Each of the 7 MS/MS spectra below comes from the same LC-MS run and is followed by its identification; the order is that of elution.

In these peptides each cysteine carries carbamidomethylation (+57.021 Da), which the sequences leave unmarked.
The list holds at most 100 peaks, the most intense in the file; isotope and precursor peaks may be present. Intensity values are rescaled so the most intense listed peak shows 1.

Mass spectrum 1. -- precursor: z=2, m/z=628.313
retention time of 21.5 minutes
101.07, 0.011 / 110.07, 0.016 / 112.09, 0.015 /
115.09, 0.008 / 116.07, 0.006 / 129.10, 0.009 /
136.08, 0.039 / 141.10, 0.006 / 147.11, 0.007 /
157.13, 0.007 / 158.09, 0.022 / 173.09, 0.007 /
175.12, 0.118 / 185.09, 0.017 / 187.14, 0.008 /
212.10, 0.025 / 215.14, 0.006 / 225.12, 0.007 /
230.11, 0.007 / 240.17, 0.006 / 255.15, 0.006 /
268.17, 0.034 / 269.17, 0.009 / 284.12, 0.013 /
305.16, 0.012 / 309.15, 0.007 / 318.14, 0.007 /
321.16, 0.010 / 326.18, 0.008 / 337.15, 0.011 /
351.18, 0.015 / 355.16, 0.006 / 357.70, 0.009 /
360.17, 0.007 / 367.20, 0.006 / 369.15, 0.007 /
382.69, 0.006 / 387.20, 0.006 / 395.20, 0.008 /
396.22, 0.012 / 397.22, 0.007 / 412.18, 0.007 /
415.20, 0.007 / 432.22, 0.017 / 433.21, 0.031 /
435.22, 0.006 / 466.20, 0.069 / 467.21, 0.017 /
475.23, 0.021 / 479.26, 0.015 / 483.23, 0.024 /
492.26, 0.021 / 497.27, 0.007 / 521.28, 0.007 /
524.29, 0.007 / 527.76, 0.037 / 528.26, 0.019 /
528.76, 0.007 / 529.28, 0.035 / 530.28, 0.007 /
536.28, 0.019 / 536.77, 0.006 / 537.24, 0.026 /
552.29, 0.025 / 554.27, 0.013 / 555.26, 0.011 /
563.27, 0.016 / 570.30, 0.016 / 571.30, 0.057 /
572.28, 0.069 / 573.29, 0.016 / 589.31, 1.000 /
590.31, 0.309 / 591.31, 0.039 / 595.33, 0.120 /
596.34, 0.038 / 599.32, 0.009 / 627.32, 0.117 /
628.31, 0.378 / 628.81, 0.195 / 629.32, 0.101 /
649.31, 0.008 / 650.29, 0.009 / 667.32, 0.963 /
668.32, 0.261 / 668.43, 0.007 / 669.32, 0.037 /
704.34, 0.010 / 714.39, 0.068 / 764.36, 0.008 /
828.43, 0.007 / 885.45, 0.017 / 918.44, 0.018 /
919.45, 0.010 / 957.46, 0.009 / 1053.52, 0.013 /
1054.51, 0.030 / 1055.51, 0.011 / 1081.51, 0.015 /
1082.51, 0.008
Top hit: (+42.01)-AAPNRDPPGYR
Conf.: confident
Assigned peaks: 175.12 is y1, 395.20 is y3, 492.26 is y4, 589.31 is y5, 704.34 is y6, 185.09 is b2, 552.29 is b5, 667.32 is b6, 764.36 is b7, 382.69 is b7(2+), 918.44 is b9, 1081.51 is b10, 158.09 is y1-NH3, 321.16 is y2-NH3, 475.23 is y4-NH3, 572.28 is y5-NH3, 957.46 is y8-NH3, 1053.52 is y9-H2O, 1054.51 is y9-NH3, 527.76 is y9-NH3(2+), 563.27 is y10-NH3(2+), 649.31 is b6-H2O, 650.29 is b6-NH3, 524.29 is a5, 628.31 is precursor(2+), 212.10 is internal PN, 318.14 is internal PGY, 415.20 is internal PPGY, 483.23 is internal PNRD, 112.09 is imm R-NH3, 136.08 is imm Y, 528.26 is y9-NH3(2+) 13C, 573.29 is y5-NH3 13C, 590.31 is y5 13C, 591.31 is y5 13C2, 628.81 is precursor(2+) 13C, 629.32 is precursor(2+) 13C2, 668.32 is b6 13C, 669.32 is b6 13C2, 919.45 is b9 13C, 1082.51 is b10 13C

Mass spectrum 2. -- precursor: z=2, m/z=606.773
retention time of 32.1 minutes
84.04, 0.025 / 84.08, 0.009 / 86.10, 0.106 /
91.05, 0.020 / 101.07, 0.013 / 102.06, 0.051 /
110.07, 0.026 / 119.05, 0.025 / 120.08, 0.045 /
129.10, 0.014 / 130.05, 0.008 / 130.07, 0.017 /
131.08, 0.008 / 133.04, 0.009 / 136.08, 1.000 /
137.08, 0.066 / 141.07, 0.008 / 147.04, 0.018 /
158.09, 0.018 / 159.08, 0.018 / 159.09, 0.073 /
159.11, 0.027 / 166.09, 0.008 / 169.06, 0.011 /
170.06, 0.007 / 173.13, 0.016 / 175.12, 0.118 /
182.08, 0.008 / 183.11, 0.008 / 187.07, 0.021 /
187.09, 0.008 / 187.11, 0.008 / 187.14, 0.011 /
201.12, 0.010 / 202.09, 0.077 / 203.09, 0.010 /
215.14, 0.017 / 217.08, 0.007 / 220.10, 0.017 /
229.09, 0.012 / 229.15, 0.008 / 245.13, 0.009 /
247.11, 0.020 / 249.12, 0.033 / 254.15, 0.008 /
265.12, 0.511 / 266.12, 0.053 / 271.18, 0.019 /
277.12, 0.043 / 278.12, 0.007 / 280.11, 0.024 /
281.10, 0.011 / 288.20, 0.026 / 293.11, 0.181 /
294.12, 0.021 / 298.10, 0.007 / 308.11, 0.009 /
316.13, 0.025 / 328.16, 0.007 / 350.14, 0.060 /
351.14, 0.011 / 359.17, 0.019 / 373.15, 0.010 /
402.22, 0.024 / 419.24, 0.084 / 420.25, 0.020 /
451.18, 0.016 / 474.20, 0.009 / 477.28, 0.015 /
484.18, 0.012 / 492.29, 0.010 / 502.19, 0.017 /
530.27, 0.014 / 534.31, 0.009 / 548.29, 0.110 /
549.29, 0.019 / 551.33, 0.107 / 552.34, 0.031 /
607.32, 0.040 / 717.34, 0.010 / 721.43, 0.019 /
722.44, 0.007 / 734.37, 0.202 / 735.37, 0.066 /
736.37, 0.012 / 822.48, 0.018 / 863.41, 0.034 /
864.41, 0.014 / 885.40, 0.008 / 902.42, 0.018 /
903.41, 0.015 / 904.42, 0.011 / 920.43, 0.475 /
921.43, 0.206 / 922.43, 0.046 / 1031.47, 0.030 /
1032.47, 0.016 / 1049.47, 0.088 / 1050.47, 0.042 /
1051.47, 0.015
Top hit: YEGEWEMLR
Conf.: confident
Assigned peaks: 175.12 is y1, 288.20 is y2, 419.24 is y3, 548.29 is y4, 734.37 is y5, 863.41 is y6, 920.43 is y7, 1049.47 is y8, 293.11 is b2, 350.14 is b3, 158.09 is y1-NH3, 271.18 is y2-NH3, 402.22 is y3-NH3, 530.27 is y4-H2O, 717.34 is y5-NH3, 359.17 is y5-NH3(2+), 902.42 is y7-H2O, 903.41 is y7-NH3, 1031.47 is y8-H2O, 265.12 is a2, 159.08 is internal EG-CO, 169.06 is internal EG-H2O, 187.07 is internal EG, 245.13 is internal ML, 316.13 is internal EW, 373.15 is internal GEW, 502.19 is internal EGEW, 84.04 is imm E-H2O, 86.10 is imm L/I, 102.06 is imm E, 136.08 is imm Y, 159.09 is imm W, 137.08 is imm Y 13C, 266.12 is a2 13C, 294.12 is b2 13C, 351.14 is b3 13C, 420.25 is y3 13C, 549.29 is y4 13C, 735.37 is y5 13C, 736.37 is y5 13C2, 864.41 is y6 13C, 904.42 is y7-NH3 13C, 921.43 is y7 13C, 922.43 is y7 13C2, 1032.47 is y8-H2O 13C, 1050.47 is y8 13C, 1051.47 is y8 13C2

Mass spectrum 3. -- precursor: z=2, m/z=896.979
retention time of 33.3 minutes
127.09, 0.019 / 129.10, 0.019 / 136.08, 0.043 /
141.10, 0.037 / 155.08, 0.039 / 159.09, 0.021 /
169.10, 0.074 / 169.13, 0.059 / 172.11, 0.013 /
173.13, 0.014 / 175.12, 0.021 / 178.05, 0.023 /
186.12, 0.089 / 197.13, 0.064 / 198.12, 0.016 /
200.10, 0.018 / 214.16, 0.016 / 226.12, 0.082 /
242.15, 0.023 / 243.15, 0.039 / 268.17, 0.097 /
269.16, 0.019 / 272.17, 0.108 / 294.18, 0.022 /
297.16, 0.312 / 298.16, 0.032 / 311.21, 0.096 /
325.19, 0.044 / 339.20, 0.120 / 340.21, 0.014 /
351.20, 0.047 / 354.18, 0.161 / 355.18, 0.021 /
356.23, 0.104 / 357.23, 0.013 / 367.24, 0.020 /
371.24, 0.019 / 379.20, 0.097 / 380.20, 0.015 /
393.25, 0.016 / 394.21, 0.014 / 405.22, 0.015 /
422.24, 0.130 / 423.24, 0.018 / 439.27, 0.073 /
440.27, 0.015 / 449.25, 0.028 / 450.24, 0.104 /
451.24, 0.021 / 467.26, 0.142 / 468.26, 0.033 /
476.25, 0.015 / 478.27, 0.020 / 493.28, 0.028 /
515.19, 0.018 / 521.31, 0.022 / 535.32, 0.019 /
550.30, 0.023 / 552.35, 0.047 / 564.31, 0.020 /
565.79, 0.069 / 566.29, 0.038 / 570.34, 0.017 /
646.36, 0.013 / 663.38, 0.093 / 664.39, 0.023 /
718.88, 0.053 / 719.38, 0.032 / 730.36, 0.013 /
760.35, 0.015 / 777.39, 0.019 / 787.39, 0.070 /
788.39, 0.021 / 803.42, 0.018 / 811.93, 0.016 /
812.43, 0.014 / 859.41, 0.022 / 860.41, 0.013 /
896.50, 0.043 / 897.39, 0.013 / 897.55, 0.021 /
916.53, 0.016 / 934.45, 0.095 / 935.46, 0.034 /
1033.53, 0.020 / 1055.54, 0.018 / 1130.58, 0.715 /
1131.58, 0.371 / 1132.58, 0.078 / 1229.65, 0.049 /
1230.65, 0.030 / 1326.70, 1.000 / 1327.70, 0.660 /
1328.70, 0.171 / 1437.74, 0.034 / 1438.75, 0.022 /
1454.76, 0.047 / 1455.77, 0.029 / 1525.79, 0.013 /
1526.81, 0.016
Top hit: LGPAQPVPVFGCAQVPR
Conf.: confident
Assigned peaks: 175.12 is y1, 272.17 is y2, 371.24 is y3, 570.34 is y5, 730.36 is y6, 787.39 is y7, 934.45 is y8, 1033.53 is y9, 1130.58 is y10, 565.79 is y10(2+), 1229.65 is y11, 1326.70 is y12, 1454.76 is y13, 1525.79 is y14, 811.93 is y15(2+), 268.17 is b3, 339.20 is b4, 467.26 is b5, 564.31 is b6, 663.38 is b7, 1437.74 is y13-NH3, 803.42 is y15-NH3(2+), 449.25 is b5-H2O, 450.24 is b5-NH3, 646.36 is b7-NH3, 311.21 is a4, 439.27 is a5, 127.09 is internal GP-CO, 141.10 is internal PA-CO, 155.08 is internal GP, 169.10 is internal PA, 169.13 is internal PV-CO, 172.11 is internal AQ-CO, 197.13 is internal PV, 198.12 is internal QP-CO, 200.10 is internal AQ, 226.12 is internal QP, 294.18 is internal PVP, 297.16 is internal PAQ, 325.19 is internal QPV, 354.18 is internal GPAQ, 393.25 is internal PVPV, 394.21 is internal PAQP, 422.24 is internal QPVP, 493.28 is internal PAQPV, 298.16 is internal PAQ 13C, 340.21 is b4 13C, 355.18 is internal GPAQ 13C, 423.24 is internal QPVP 13C, 440.27 is a5 13C, 451.24 is b5-NH3 13C, 468.26 is b5 13C, 566.29 is y10(2+) 13C, 664.39 is b7 13C, 788.39 is y7 13C, 812.43 is y15(2+) 13C, 935.46 is y8 13C, 1131.58 is y10 13C, 1132.58 is y10 13C2, 1230.65 is y11 13C, 1327.70 is y12 13C, 1328.70 is y12 13C2, 1438.75 is y13-NH3 13C, 1455.77 is y13 13C, 1526.81 is y14 13C

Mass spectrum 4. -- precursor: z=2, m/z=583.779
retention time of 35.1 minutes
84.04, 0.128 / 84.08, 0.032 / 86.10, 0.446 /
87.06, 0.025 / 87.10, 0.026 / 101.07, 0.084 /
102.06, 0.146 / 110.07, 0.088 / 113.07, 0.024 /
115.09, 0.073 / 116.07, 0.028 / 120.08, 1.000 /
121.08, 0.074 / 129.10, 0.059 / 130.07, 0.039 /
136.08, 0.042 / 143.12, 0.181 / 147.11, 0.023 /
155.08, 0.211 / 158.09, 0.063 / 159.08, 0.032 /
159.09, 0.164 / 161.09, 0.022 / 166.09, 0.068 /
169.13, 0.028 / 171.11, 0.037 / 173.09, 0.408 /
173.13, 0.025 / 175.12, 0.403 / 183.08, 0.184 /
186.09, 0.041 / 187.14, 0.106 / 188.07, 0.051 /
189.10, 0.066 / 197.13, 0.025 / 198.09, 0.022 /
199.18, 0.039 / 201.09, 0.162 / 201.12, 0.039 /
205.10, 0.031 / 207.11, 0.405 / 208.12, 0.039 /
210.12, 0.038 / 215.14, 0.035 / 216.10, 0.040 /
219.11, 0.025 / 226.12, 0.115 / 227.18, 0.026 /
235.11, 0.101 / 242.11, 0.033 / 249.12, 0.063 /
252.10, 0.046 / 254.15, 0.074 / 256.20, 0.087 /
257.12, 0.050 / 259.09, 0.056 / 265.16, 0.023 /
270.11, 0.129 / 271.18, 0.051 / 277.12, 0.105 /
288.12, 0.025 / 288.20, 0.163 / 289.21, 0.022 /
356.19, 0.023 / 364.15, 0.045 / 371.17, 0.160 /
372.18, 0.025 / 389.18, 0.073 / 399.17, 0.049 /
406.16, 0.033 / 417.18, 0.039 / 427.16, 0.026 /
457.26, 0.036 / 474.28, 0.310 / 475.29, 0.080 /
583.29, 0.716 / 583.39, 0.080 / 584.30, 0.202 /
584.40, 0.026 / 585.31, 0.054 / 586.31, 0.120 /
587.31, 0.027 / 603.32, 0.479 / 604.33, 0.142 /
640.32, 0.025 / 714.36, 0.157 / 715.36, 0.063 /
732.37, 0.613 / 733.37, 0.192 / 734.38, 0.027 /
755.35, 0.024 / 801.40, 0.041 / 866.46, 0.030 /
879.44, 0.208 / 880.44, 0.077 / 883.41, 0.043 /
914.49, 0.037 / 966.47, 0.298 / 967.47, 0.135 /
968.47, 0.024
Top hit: EASFEEWLR
Conf.: confident
Assigned peaks: 175.12 is y1, 288.20 is y2, 474.28 is y3, 603.32 is y4, 732.37 is y5, 879.44 is y6, 966.47 is y7, 201.09 is b2, 288.12 is b3, 158.09 is y1-NH3, 271.18 is y2-NH3, 457.26 is y3-NH3, 585.31 is y4-H2O, 714.36 is y5-H2O, 183.08 is b2-H2O, 270.11 is b3-H2O, 417.18 is b4-H2O, 102.06 is a1, 173.09 is a2, 159.08 is internal AS, 207.11 is internal SF-CO, 235.11 is internal SF, 249.12 is internal FE-CO, 259.09 is internal EE, 277.12 is internal FE, 364.15 is internal SFE, 406.16 is internal FEE, 84.04 is imm E-H2O, 86.10 is imm L/I, 120.08 is imm F, 159.09 is imm W, 87.10 is imm L/I 13C, 121.08 is imm F 13C, 208.12 is internal SF-CO 13C, 289.21 is y2 13C, 475.29 is y3 13C, 604.33 is y4 13C, 715.36 is y5-H2O 13C, 733.37 is y5 13C, 734.38 is y5 13C2, 880.44 is y6 13C, 967.47 is y7 13C, 968.47 is y7 13C2

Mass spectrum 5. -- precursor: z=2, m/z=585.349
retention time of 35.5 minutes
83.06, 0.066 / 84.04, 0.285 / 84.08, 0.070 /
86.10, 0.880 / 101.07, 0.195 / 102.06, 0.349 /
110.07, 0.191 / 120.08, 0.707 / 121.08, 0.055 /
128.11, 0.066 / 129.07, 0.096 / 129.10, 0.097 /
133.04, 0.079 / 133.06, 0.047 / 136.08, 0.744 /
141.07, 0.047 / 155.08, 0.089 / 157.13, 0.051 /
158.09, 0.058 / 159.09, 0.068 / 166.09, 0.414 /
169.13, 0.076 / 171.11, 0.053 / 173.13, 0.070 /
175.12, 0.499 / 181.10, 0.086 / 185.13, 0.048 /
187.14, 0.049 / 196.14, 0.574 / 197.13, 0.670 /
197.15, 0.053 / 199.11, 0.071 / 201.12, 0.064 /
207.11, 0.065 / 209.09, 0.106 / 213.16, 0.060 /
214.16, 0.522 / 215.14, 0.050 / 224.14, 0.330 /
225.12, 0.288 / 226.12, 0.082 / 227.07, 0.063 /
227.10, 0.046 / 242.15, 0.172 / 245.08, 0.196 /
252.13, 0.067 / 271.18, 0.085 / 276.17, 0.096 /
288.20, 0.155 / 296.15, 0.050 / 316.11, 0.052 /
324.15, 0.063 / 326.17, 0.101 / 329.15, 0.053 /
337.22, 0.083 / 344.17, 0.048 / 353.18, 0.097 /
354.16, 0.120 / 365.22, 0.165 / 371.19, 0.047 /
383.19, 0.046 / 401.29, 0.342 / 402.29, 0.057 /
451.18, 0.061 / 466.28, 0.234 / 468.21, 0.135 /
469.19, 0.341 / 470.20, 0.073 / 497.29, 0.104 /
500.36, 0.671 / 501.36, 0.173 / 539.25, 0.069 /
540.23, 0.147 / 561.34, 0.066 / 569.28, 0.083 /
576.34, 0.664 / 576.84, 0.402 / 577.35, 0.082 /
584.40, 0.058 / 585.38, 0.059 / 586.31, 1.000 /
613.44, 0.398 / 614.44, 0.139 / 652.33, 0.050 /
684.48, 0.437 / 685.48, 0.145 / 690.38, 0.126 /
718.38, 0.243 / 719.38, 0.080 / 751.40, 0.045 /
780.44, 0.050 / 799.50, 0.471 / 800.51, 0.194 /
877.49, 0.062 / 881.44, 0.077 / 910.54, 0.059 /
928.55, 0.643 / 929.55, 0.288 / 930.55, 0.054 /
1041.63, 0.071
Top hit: QLEDAIVLLR
Conf.: confident
Assigned peaks: 175.12 is y1, 288.20 is y2, 401.29 is y3, 500.36 is y4, 613.44 is y5, 684.48 is y6, 799.50 is y7, 928.55 is y8, 1041.63 is y9, 242.15 is b2, 371.19 is b3, 158.09 is y1-NH3, 271.18 is y2-NH3, 910.54 is y8-H2O, 224.14 is b2-H2O, 225.12 is b2-NH3, 353.18 is b3-H2O, 354.16 is b3-NH3, 468.21 is b4-H2O, 469.19 is b4-NH3, 539.25 is b5-H2O, 540.23 is b5-NH3, 652.33 is b6-H2O, 751.40 is b7-H2O, 101.07 is a1, 214.16 is a2, 576.34 is precursor-H2O(2+), 157.13 is internal AI-CO, 185.13 is internal AI, 213.16 is internal IV, 227.07 is internal ED-H2O, 245.08 is internal ED, 316.11 is internal EDA, 84.04 is imm E-H2O, 86.10 is imm L/I, 102.06 is imm E, 402.29 is y3 13C, 470.20 is b4-NH3 13C, 501.36 is y4 13C, 576.84 is precursor-H2O(2+) 13C, 577.35 is precursor-H2O(2+) 13C2, 614.44 is y5 13C, 685.48 is y6 13C, 800.51 is y7 13C, 929.55 is y8 13C, 930.55 is y8 13C2

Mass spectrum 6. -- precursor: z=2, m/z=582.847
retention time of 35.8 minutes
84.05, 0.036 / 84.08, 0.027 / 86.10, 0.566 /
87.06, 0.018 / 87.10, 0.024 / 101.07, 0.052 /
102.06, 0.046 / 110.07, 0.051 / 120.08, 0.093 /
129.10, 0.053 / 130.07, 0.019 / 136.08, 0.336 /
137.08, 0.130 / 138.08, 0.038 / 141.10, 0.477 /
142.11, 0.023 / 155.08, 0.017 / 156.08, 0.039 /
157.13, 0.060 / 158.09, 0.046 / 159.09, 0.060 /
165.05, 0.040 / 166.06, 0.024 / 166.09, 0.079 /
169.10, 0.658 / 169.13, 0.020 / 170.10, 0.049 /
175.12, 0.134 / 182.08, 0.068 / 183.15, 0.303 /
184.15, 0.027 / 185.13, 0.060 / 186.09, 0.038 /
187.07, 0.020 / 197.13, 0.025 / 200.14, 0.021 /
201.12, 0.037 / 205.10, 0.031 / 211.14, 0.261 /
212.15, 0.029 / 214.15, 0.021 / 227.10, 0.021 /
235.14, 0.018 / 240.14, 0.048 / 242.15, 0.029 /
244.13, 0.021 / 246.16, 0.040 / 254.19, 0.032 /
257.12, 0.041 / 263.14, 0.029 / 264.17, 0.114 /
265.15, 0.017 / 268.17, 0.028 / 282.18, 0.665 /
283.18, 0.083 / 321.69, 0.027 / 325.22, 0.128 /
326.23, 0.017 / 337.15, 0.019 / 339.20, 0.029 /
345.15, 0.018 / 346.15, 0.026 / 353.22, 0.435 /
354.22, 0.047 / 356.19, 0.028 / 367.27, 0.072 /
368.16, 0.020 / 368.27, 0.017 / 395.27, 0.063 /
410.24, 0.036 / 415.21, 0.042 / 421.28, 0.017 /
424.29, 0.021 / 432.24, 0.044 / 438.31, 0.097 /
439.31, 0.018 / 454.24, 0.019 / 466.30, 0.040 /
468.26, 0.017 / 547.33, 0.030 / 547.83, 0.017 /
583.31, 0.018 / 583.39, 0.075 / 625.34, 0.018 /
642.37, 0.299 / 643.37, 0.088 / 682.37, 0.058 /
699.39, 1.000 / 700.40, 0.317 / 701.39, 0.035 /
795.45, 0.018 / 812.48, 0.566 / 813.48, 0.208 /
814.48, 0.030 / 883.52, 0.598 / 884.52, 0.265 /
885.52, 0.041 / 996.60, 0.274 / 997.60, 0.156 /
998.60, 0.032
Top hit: APLAIGPLWAR
Conf.: confident
Assigned peaks: 175.12 is y1, 246.16 is y2, 432.24 is y3, 642.37 is y5, 321.69 is y5(2+), 699.39 is y6, 812.48 is y7, 883.52 is y8, 996.60 is y9, 547.33 is y10(2+), 169.10 is b2, 282.18 is b3, 353.22 is b4, 466.30 is b5, 158.09 is y1-NH3, 415.21 is y3-NH3, 625.34 is y5-NH3, 682.37 is y6-NH3, 795.45 is y7-NH3, 264.17 is b3-H2O, 141.10 is a2, 254.19 is a3, 325.22 is a4, 438.31 is a5, 155.08 is internal GP, 157.13 is internal LA-CO, 183.15 is internal PL-CO, 185.13 is internal LA, 211.14 is internal PL, 242.15 is internal AIG, 268.17 is internal IGP, 339.20 is internal AIGP, 395.27 is internal PLAI, 454.24 is internal GPLW, 468.26 is internal PLWA, 86.10 is imm L/I, 159.09 is imm W, 87.10 is imm L/I 13C, 142.11 is a2 13C, 170.10 is b2 13C, 184.15 is internal PL-CO 13C, 212.15 is internal PL 13C, 283.18 is b3 13C, 326.23 is a4 13C, 354.22 is b4 13C, 439.31 is a5 13C, 547.83 is y10(2+) 13C, 643.37 is y5 13C, 700.40 is y6 13C, 701.39 is y6 13C2, 813.48 is y7 13C, 814.48 is y7 13C2, 884.52 is y8 13C, 885.52 is y8 13C2, 997.60 is y9 13C, 998.60 is y9 13C2

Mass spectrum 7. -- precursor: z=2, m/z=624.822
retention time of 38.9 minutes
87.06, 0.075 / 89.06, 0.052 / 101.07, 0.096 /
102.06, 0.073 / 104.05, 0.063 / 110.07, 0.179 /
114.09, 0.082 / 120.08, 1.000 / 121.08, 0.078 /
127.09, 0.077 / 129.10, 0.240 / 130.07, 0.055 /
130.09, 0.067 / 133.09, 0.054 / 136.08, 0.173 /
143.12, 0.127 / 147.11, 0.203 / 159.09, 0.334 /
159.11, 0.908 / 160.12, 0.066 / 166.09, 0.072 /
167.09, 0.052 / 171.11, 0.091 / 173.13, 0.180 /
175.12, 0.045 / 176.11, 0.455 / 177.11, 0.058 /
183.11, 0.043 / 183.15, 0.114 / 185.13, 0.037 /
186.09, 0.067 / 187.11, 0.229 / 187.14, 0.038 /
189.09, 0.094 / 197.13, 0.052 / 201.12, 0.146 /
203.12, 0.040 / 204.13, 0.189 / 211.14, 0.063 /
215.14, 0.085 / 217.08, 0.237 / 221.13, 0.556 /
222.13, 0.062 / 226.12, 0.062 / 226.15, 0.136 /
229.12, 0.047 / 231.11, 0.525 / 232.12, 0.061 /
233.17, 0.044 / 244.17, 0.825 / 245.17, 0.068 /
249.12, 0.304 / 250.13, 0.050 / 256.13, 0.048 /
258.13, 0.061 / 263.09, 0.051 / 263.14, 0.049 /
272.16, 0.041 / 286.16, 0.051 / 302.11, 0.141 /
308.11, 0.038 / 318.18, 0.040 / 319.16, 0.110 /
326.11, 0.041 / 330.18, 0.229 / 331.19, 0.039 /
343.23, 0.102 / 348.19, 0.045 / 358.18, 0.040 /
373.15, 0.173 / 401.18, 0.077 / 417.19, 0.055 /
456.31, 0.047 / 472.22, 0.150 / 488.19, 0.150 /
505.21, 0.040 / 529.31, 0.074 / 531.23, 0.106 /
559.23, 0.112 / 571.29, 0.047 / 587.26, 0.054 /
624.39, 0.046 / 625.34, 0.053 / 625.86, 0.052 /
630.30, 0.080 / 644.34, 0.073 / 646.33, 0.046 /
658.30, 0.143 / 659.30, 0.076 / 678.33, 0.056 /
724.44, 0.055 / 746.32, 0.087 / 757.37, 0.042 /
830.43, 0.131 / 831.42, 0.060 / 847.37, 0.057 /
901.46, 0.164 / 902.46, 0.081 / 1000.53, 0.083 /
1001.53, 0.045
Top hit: FTVAWDWVPK
Conf.: confident
Assigned peaks: 147.11 is y1, 244.17 is y2, 343.23 is y3, 529.31 is y4, 644.34 is y5, 830.43 is y6, 901.46 is y7, 1000.53 is y8, 249.12 is b2, 348.19 is b3, 129.10 is y1-H2O, 130.09 is y1-NH3, 226.15 is y2-H2O, 231.11 is b2-H2O, 330.18 is b3-H2O, 221.13 is a2, 272.16 is internal TVA, 373.15 is internal AWD, 401.18 is internal DWV, 472.22 is internal VAWD, 488.19 is internal WDW, 559.23 is internal AWDW, 587.26 is internal WDWV, 120.08 is imm F, 159.09 is imm W, 121.08 is imm F 13C, 222.13 is a2 13C, 232.12 is b2-H2O 13C, 245.17 is y2 13C, 250.13 is b2 13C, 331.19 is b3-H2O 13C, 831.42 is y6 13C, 902.46 is y7 13C, 1001.53 is y8 13C

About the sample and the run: Protease: trypsin. The fragmentation method was HCD, and the measurements were made on Q Exactive.